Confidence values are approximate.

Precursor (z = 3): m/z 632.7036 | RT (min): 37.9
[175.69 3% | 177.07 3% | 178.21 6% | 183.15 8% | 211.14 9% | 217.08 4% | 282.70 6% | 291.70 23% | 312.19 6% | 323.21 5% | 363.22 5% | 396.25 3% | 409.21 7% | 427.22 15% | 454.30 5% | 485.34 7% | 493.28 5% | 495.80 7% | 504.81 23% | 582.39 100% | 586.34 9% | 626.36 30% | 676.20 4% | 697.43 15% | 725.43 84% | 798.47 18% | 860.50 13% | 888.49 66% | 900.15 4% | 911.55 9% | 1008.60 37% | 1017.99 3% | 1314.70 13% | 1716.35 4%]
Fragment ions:
183.15 int PL-CO
211.14 int PL
217.08 int TD
291.70 y5++
312.19 int PLT
323.21 int PPK
363.22 b7++
427.22 int PLTD
485.34 y4+
493.28 b9++
495.80 y9-H2O++
504.81 y9++
582.39 y5+
586.34 y10++
626.36 b6+
697.43 a7+
725.43 b7+
798.47 y7+
860.50 a8+
888.49 b8+
911.55 y8+
1008.60 y9+
1314.70 b12+
What it could be: {"VRVDGVVYPLTDPPKLK": 0.99}
Error: +0.5 ppm
Intensity explained: 92%
Cleavages seen: 7 of 16
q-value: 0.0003
Order not shown by the fragments: V1-V6, T11-D12, P14-K17

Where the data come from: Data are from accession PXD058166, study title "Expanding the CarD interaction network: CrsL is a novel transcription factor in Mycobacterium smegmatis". The sample was obtained from Mycolicibacterium smegmatis. The digestion used trypsin. Fragment spectra were generated by HCD and measured on Orbitrap Fusion Lumos.